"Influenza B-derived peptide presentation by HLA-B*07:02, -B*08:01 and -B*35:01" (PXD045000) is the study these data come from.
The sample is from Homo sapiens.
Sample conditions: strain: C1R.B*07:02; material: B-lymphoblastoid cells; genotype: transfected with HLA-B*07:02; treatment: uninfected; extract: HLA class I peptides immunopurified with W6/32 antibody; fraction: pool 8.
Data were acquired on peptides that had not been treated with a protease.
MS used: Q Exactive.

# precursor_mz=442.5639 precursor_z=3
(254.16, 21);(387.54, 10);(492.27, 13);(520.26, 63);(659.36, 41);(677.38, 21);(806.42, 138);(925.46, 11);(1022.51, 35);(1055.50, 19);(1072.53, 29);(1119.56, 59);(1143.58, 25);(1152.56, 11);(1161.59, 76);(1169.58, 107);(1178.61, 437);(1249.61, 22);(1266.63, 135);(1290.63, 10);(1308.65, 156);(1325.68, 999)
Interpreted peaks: b_2 = 254.16; a_4 = 492.27; b_4 = 520.26; y_5 = 677.38; y_6 = 806.42; y_8-NH3 = 1055.50; y_8 = 1072.53; b_9-NH3 = 1143.58; y_9-NH3 = 1152.56; y_9 = 1169.58; prec = 1325.68
Sequence: RPHEERQARF, probability 90%
Formula: C56H88N22O16
Theoretical neutral mass: 1324.6749 Da
Precursor mass error: -3.8 ppm
Explained intensity: 59%
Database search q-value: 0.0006
Species: Homo sapiens
Precursor neutral mass: 1324.670 Da